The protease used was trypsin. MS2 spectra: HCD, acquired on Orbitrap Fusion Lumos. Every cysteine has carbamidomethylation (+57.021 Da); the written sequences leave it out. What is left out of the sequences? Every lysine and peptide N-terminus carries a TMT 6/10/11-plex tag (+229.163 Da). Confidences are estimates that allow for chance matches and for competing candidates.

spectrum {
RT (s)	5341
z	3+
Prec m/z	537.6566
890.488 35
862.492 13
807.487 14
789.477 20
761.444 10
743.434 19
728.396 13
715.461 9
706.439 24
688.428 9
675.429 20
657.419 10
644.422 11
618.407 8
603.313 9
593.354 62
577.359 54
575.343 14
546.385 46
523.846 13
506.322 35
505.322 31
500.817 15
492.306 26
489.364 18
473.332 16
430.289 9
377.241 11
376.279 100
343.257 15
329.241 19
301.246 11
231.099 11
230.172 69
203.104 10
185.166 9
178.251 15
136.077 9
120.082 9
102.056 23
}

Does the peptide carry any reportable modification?
No, there is none to report.

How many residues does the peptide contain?
It contains 10 residues.

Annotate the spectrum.
mz,ion
376.279,y(1) +K
489.364,y(2) +L
546.385,y(3) +G
675.429,y(4) +E
329.241,b(1) +V
492.306,b(2) +Y
593.354,b(3) +T
706.439,b(4) +I
807.487,b(5) +T
657.419,y(4)-H2O
575.343,b(3)-H2O
688.428,b(4)-H2O
789.477,b(5)-H2O
301.246,a(1)
203.104,internal-TE-CO
231.099,internal-TE
102.056,imm. E
136.077,imm. Y
230.172,whole tag

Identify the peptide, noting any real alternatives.
VYTITEEGLK, very high, 99%

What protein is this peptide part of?
Transcriptional regulator, PadR-like family (Dhaf_0838, B8FX15), residues 68 to 77.

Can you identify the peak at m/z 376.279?
m/z 376.279 corresponds to y(1), i.e. the last residue (K), charge 1+.

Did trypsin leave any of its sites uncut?
Missed sites: 0.